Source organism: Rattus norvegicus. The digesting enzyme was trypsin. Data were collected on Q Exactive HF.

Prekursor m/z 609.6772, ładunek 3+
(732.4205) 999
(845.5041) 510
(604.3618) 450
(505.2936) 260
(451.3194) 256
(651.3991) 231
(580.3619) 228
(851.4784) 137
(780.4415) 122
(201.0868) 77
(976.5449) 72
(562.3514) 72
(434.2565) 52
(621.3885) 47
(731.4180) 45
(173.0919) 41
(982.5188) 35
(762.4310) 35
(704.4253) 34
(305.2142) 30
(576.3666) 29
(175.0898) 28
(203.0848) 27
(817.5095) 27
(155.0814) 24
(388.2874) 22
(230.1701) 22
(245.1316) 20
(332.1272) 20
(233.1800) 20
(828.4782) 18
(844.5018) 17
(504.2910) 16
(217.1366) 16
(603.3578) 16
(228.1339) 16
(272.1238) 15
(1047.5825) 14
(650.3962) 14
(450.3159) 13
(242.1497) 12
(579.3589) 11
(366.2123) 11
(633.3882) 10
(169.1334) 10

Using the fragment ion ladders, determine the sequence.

Precursor at m/z 609.6772 and 3+, hence neutral mass 1826.010 Da.

Start at 19.018 (water plus a proton) and follow the y series from the C-terminus:
y1 451.3194: +432.3016 = K(+304.21)
y2 580.3619: +129.0425 = E
y3 651.3991: +71.0372 = A
y4 780.4415: +129.0424 = E
y5 851.4784: +71.0369 = A
y6 982.5188: +131.0404 = M
Taking the last y ion from MH+ leaves 844.50 = unidentified residues

b fragments, read from the N-terminus, starting with one proton (1.007):
b1 434.2565: +433.2492 = E with the terminal +304.21
b2 505.2936: +71.0371 = A
b3 604.3618: +99.0682 = V
b4 732.4205: +128.0587 = Q
b5 845.5041: +113.0836 = L/I
b6 976.5449: +131.0408 = M
b7 1047.5825: +71.0376 = A

(+304.21)-EAVQLMAEAEK(+304.21) is the matched peptide, and its calculated mass is 1826.010 Da. Caveat: nothing in these steps tells L from I.

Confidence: high, 99%
Interpreted peaks: 451.3194 [y1], 580.3619 [y2], 651.3991 [y3], 780.4415 [y4], 851.4784 [y5], 982.5188 [y6], 434.2565 [b1], 505.2936 [b2], 604.3618 [b3], 732.4205 [b4], 845.5041 [b5], 976.5449 [b6], 1047.5825 [b7], 562.3514 [y2-18], 633.3882 [y3-18], 762.4310 [y4-18], 828.4782 [b5-17], 576.3666 [a3], 704.4253 [a4], 817.5095 [a5], 173.0919 [internal AE-28], 175.0898 [internal MA-28], 201.0868 [internal AE], 203.0848 [internal MA], 217.1366 [internal LM-28], 228.1339 [internal VQ], 242.1497 [internal QL], 245.1316 [internal LM], 272.1238 [internal AEA], 332.1272 [internal MAE], 305.2142 [cleaved tag]